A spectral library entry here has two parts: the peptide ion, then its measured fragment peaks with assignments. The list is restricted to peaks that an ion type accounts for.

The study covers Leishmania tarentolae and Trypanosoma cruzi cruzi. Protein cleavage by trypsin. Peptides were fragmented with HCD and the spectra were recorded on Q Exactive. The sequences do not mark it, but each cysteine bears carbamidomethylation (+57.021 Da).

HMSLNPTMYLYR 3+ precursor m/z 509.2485
110.0716 100 imm(H)
136.0756 34 imm(Y)
175.1192 57 y1
269.1068 46 b2
338.1812 18 y2
356.1389 17 b3
451.2667 26 y3
469.2219 13 b4
538.2416 10 b9++
583.2652 52 b5
614.3275 54 y4
745.3732 63 y5
846.4121 14 y6
Assignment confidence: secure